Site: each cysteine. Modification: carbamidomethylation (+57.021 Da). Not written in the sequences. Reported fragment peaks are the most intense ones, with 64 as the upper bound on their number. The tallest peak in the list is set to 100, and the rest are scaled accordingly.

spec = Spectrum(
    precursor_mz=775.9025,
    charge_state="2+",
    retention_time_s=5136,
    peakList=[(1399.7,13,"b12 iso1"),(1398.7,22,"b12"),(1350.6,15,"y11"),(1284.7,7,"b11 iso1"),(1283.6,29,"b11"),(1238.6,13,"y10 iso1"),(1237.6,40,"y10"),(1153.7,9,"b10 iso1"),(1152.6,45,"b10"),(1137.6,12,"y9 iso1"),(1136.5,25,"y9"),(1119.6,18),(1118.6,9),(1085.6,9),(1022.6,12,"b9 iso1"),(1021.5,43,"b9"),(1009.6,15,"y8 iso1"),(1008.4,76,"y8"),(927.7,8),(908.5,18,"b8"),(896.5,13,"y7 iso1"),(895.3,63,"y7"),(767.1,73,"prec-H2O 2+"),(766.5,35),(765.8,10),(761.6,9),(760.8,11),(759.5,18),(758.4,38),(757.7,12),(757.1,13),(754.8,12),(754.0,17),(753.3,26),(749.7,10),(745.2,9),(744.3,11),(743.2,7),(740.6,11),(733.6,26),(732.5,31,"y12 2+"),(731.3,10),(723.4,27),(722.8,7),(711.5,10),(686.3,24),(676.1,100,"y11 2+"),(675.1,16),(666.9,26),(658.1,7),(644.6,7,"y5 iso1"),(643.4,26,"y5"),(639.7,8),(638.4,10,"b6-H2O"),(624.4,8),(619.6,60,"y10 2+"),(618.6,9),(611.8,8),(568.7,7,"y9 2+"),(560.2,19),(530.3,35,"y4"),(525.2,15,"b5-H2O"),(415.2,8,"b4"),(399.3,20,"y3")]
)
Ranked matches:
  SILTQIDHIMMDK[+6.0201] (99%)
PTMs: a heavy SILAC label on K13; Calculated monoisotopic mass: 1549.7940 Da; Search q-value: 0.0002; Protein match: Protein AATF (Aatf, Q9JKX4); Position in protein: 357-369; Observed mass: 1549.790 Da; Residues whose order the peaks leave open: D7-H8

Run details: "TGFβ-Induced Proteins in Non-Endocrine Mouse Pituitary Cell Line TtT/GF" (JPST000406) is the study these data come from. The sample was sourced from Mus musculus. The sample: strain: TtT/GF; material: cultured cells; silac mix: vehicle (light) and TGFβ (heavy); fraction: fraction 8. Peptides were produced with trypsin as the protease. Acquisition instrument: LTQ Orbitrap. Fragments were measured at unit resolution, so match them within 0.5 m/z.